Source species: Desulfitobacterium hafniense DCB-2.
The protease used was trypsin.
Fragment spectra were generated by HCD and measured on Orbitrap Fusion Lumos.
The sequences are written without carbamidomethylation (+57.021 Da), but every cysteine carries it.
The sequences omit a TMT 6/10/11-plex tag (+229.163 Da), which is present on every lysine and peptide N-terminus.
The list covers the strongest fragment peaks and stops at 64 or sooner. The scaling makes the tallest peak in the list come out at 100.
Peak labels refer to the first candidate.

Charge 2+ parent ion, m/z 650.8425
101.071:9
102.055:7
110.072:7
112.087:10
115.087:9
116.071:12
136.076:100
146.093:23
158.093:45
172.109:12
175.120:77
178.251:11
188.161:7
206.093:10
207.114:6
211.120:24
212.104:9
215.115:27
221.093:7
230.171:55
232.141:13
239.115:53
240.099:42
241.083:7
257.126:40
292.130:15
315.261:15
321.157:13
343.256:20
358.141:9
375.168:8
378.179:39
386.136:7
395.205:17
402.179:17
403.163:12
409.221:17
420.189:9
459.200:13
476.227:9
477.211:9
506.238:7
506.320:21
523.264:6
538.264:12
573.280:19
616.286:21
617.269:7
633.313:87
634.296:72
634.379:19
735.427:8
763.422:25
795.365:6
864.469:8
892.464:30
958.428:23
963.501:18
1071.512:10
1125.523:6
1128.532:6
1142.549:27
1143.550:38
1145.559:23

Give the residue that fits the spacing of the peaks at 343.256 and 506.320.
Delta = 163.064; match: tyrosine (Y) (residue mass 163.063).

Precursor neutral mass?
1299.670 Da = 2 × (m/z − 1.00728).

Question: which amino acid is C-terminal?
Arginine, i.e. R.

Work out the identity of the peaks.
y1 +R = 175.120; y3 +AY = 409.221; y4 +E = 538.264; y6 +QE = 795.365; y7 +Y = 958.428; b1 +L = 343.256; b2 +Y = 506.320; b3 +Q = 634.379; b4 +E = 763.422; b5 +E = 892.464; b6 +A = 963.501; y1-NH3 = 158.093; y2-NH3 = 321.157; a1 = 315.261; a4 = 735.427; a5 = 864.469; immonium Q = 101.071; immonium E = 102.055; immonium R-NH3 = 112.087; immonium Y = 136.076; cleaved tag = 230.171

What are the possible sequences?
LYQEEAYR
Estimated probability: 99%
Also possible: none found